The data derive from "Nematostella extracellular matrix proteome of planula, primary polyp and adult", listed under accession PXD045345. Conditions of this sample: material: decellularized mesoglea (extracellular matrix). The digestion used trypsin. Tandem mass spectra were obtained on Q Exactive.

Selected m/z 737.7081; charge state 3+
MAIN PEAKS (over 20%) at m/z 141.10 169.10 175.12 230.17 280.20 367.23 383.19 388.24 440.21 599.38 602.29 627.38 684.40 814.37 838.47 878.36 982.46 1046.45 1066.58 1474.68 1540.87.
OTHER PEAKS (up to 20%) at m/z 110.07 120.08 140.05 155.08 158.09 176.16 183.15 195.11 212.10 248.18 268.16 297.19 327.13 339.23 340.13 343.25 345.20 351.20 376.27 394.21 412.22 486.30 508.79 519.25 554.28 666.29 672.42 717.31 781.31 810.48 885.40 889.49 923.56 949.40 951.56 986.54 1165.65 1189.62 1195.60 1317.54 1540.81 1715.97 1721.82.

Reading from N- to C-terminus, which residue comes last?
R (arginine).

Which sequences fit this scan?
(+229.16)-HFIGPGLDVPAPDM(+15.99)GTGER [99%]

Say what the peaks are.
110.07 (H immonium), 120.08 (F immonium), 141.10 (int. PA-28), 155.08 (int. GP), 158.09 (y1-17), 169.10 (int. PA), 175.12 (y1), 212.10 (int. GPG), 230.17 (tag ion), 268.16 (int. IGP), 339.23 (a1), 367.23 (b1), 383.19 (int. PGLD), 486.30 (a2), 519.25 (y5), 599.38 (a3), 602.29 (y6-64), 627.38 (b3), 666.29 (y6), 684.40 (b4), 717.31 (y7-64), 781.31 (y7), 810.48 (a6), 814.37 (y8-64), 838.47 (b6), 878.36 (y8), 885.40 (y9-64), 923.56 (a7), 949.40 (y9), 951.56 (b7), 982.46 (y10-64), 1046.45 (y10), 1066.58 (b8), 1165.65 (b9)